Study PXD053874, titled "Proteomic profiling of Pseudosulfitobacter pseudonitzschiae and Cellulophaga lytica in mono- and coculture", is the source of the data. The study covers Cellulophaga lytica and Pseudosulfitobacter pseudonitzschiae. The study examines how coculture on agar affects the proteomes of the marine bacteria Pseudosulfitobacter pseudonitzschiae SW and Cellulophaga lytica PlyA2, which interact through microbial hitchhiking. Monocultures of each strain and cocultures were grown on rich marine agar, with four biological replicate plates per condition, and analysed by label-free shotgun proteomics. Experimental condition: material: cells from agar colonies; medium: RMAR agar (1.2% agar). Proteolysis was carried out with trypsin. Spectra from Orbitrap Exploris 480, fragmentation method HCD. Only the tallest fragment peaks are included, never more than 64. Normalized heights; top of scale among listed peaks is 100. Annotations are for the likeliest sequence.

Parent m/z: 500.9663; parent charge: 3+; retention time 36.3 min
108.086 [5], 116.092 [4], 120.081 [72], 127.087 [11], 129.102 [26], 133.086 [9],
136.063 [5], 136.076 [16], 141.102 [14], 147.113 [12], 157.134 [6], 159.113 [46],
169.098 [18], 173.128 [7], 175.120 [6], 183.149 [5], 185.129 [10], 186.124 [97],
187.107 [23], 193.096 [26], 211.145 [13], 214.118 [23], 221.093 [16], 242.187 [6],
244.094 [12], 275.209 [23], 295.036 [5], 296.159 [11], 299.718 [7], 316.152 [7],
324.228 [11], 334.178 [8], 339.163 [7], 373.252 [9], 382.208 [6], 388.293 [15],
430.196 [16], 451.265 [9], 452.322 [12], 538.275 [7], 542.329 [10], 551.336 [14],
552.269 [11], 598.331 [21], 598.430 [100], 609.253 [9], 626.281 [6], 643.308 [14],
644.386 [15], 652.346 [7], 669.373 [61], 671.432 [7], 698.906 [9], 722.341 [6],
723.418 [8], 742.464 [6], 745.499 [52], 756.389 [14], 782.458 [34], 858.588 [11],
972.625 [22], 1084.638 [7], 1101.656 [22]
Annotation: 147.113 = y1, 275.209 = y2, 388.293 = y3, 598.430 = y5, 299.718 = y5 2+, 745.499 = y6, 373.252 = y6 2+, 858.588 = y7, 972.625 = y8, 551.336 = y9 2+, 644.386 = y11 2+, 214.118 = b2, 643.308 = b6, 756.389 = b7, 129.102 = y1-H2O, 1084.638 = y9-NH3, 542.329 = y9-H2O 2+, 382.208 = b4-H2O, 626.281 = b6-NH3, 669.373 = b12-NH3 2+, 186.124 = a2, 159.113 = internal VS-CO, 169.098 = internal VS-H2O, 183.149 = internal PL-CO, 187.107 = internal VS, 211.145 = internal PL, 242.187 = internal IK, 244.094 = internal EN, 316.152 = internal SVE, 324.228 = internal PLI, 430.196 = internal SVEN, 452.322 = internal PLIK, 120.081 = F immonium
Sequence: NVSVENIFPLIKK [firm, 99%]
Modifications: none
Molecular formula: C70H117N17O19
Calculated mass: 1499.8712 Da
Precursor error: +3.9 ppm
Protein match: Chaperone protein HtpG (Celly_0492, F0R9Z8)
Protein positions: 7-19
Protein's organism: Cellulophaga lytica
Neutral mass: 1499.877 Da
Specificity: one end was not made by the enzyme
Order not fixed by the main ion series: N1-V2, S3-V4, P9-L10